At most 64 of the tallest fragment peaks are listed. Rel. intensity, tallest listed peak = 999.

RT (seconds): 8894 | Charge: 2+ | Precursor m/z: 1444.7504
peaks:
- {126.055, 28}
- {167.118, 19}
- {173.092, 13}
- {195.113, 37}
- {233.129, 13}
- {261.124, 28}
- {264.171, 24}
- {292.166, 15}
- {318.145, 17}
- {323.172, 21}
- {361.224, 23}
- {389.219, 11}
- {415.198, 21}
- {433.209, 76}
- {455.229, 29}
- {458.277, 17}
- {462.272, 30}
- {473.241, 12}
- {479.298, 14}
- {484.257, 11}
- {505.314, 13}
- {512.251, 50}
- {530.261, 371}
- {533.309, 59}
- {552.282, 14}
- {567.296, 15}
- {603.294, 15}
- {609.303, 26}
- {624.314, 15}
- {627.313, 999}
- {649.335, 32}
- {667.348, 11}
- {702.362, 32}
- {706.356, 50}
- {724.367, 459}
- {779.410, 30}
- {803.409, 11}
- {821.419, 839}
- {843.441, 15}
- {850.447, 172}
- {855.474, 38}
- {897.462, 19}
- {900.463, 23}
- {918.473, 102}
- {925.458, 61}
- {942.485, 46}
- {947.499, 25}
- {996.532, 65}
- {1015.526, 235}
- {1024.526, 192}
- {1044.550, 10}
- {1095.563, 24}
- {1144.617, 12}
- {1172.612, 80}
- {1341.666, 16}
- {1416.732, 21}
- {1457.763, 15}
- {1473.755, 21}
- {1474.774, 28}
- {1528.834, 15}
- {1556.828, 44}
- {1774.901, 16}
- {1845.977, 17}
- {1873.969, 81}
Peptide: GPYPPGPLAPPQPFGPGFVPPPPPPPYGP
Assignment confidence: very strong
Runners-up: n/a
Mods: none
Formula: C145H198N30O33
Calculated mass: 2887.4738 Da
Explained intensity: 83%
Protein match: Submaxillary gland androgen-regulated protein 3B (SMR3B, P02814)
Location: 28-56
Species: Homo sapiens
Neutral mass: 2887.486 Da
Assignments: 167.12 [internal-PP-CO] | 173.09 [y2] | 195.11 [internal-PP] | 233.13 [internal-PY-CO] | 261.12 [internal-PY] | 292.17 [internal-PPP] | 318.15 [b3] | 323.17 [internal-PPQ] | 389.22 [internal-PPPP] | 415.20 [b4] | 433.21 [y4] | 455.23 [internal-PYPP] | 462.27 [internal-PPGPL] | 484.26 [a5] | 512.25 [b5] | 530.26 [y5] | 533.31 [internal-PPGPLA] | 552.28 [internal-PPPPY] | 567.30 [internal-PPQPF] | 603.29 [internal-PFGPGF] | 609.30 [internal-PYPPGP] | 624.31 [internal-PPQPFG] | 627.31 [y6] | 649.34 [internal-PPPPPY] | 724.37 [y7] | 779.41 [b8] | 821.42 [y8] | 850.45 [b9] | 918.47 [y9] | 947.50 [b10] | 1015.53 [y10] | 1044.55 [b11] | 1144.62 [a12] | 1172.61 [b12] | 1416.73 [b14] | 1473.76 [b15] | 1774.90 [b18] | 1845.98 [a19] | 1873.97 [b19]

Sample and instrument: The sample comes from Homo sapiens. Conditions of this sample: material: stimulated saliva; extract: LysC and trypsin digest; method: nano-LC C18 reversed phase, Q Exactive HF, top12 DDA HCD. Ions fragmented via HCD.